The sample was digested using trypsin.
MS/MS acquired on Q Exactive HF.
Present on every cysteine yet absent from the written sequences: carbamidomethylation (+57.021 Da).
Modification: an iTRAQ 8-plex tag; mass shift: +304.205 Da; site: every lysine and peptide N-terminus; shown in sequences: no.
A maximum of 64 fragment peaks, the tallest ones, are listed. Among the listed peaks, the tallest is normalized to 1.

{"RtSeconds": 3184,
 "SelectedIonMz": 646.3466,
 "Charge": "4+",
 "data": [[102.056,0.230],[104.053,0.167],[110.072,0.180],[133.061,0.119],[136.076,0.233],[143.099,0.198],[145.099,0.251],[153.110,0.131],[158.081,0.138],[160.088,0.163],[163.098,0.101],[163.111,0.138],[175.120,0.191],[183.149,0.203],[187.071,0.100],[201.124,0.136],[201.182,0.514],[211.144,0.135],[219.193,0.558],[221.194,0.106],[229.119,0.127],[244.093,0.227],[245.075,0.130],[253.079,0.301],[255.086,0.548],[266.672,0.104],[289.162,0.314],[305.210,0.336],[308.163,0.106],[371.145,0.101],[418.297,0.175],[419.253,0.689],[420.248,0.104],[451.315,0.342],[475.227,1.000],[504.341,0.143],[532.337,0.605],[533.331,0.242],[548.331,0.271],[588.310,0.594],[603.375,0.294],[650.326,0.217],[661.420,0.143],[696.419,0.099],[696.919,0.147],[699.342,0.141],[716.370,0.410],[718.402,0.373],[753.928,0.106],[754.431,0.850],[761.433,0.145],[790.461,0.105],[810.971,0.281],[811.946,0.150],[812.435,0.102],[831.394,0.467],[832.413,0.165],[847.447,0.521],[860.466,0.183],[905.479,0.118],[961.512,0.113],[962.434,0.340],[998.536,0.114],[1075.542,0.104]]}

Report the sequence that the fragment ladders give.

The precursor m/z of 646.3466 at charge 4+ translates to a neutral mass of 2581.357 Da.

The y series goes from the C-terminus, and its starting value is water plus a proton (19.018):
y1 175.120: +156.102 = R
y? 289.162: +114.042 = tentatively N, or G + G
y? 475.227: +186.065 = a gap consistent with W, or A + D, or E + G
y? 588.310: +113.083 = L/I
y? 716.370: +128.060 = Q
y? 831.394: +115.024 = D
y? 962.434: +131.040 = M
Delta (MH+ - last y): 1619.93 = residues left unassigned

Start at 1.007 (a proton) and follow the b series from the N-terminus:
b1 419.253: +418.246 = N with the terminal +304.21
b2 532.337: +113.084 = L/I
b3 603.375: +71.038 = A
b4 718.402: +115.027 = D
b5 847.447: +129.045 = E

Joining the ladders at b 847.447 and y 962.434: 773.49 = residues left unassigned

Partial sequence: NLADE[gap 773.49]MDQL[gap 186.065][gap 114.042]R. Read L as L or I.

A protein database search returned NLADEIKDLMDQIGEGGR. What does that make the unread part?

773.49 = IK[iTRAQ8plex]DL (calculated 773.495)
186.065 = GE (calculated 186.064)
114.042 = GG (calculated 114.043)
Calculated mass 2581.363 Da; observed 2581.357 Da.

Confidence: high
Peak annotations: 175.120 y1, 289.162 y3, 475.227 y5, 588.310 y6, 716.370 y7, 831.394 y8, 962.434 y9, 419.253 b1, 532.337 b2, 603.375 b3, 718.402 b4, 847.447 b5, 696.919 b7++, 754.431 b8++, 810.971 b9++, 699.342 y7-NH3, 504.341 a2, 187.071 int(AD), 201.124 int(DL-CO), 229.119 int(DL), 244.093 int(DQ), 245.075 int(DE), 548.331 int(KD), 661.420 int(IKD), 790.461 int(DEIK), 102.056 E immonium, 104.053 M immonium, 305.210 cleaved tag